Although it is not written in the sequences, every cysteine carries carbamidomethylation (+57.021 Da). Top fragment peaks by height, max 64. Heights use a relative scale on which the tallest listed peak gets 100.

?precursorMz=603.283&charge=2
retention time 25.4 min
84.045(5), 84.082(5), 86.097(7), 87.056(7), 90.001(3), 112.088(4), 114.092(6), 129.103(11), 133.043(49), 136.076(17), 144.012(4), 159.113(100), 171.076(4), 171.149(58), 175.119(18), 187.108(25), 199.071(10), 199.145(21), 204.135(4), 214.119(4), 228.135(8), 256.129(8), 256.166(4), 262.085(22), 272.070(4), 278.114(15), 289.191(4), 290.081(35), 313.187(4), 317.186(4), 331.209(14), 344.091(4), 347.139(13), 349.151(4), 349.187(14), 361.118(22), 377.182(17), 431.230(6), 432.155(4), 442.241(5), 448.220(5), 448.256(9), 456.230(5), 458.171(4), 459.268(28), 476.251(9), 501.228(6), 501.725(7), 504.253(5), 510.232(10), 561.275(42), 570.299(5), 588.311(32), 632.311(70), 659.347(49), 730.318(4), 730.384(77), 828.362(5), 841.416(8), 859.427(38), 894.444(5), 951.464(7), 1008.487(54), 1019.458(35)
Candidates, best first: {"SVCEAAEQGVR": "confident, 99%"}
Modified residues: only the fixed ones | Calculated monoisotopic mass: 1204.5506 Da | Backbone bonds with an ion: 8 of 10 | From protein: Perilipin (plin2, A0A8C4I1R3) | Position in protein: 45-55 | Taxon: Dicentrarchus labrax | Measured neutral mass: 1204.551 Da | Residues the ladder does not order: S1-V2, G9-V10
Fragment annotation:
  84.045 Imm-E-H2O
  112.088 Imm-R-NH3
  133.043 Imm-C(cam)
  159.113 a2
  175.119 y1
  187.108 b2
  262.085 internal CE-CO
  272.070 internal CE-H2O
  290.081 internal CE
  331.209 y3
  347.139 b3
  361.118 internal CEA
  432.155 internal CEAA
  442.241 y4-NH3
  458.171 b4-H2O
  459.268 y4
  501.228 y9-H2O 2+
  501.725 y9-NH3 2+
  510.232 y9 2+
  570.299 y5-H2O
  588.311 y5
  659.347 y6
  730.384 y7
  841.416 y8-H2O
  859.427 y8
  1019.458 y9
Probably mixed in: VVGGYVAGGSGQR (2+, m/z 603.81): b2 199.145, b3 256.166, b4 313.187, b5 476.251, y5 504.253, y6 561.275, y7 632.311, y9 894.444, y10 951.464, y11 1008.487

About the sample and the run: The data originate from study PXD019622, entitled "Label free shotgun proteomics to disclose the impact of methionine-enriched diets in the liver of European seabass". Organism(s): Dicentrarchus labrax. The proteins had been digested by trypsin. Recorded on Q Exactive.